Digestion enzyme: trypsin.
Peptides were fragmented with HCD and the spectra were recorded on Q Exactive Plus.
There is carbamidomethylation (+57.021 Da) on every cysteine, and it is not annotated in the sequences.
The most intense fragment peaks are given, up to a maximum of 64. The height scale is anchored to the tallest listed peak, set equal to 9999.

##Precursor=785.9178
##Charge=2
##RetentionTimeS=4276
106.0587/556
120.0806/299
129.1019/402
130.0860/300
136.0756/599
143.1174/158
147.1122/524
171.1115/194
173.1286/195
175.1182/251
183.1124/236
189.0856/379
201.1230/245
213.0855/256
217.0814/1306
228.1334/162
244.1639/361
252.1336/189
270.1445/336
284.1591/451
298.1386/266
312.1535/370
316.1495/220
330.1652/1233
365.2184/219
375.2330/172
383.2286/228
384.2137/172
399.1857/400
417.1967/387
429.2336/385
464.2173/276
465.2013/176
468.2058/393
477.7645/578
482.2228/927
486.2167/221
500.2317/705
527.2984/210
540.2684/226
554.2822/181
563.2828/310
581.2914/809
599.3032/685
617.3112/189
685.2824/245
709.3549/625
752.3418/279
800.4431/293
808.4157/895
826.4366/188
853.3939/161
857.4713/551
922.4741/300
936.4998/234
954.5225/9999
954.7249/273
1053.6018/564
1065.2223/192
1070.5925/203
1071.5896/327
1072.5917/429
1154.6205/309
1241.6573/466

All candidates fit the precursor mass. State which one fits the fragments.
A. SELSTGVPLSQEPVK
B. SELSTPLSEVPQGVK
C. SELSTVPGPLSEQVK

C - SELSTVPGPLSEQVK.

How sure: 99%
Assignments: y1 = 147.1122; y7 = 800.4431; y8 = 857.4713; y8^2 = 429.2336; y9 = 954.5225; y9^2 = 477.7645; y10 = 1053.6018; y10^2 = 527.2984; y12 = 1241.6573; b2 = 217.0814; b3 = 330.1652; b4 = 417.1967; b6 = 617.3112; y1-H2O = 129.1019; y1-NH3 = 130.0860; b3-H2O = 312.1535; b4-H2O = 399.1857; b5-H2O = 500.2317; b6-H2O = 599.3032; a2 = 189.0856; int(LS-CO) = 173.1286; int(LS-H2O) = 183.1124; int(LS) = 201.1230; int(QV) = 228.1334; int(PGP) = 252.1336; int(PGPL) = 365.2184; int(PGPLSE) = 581.2914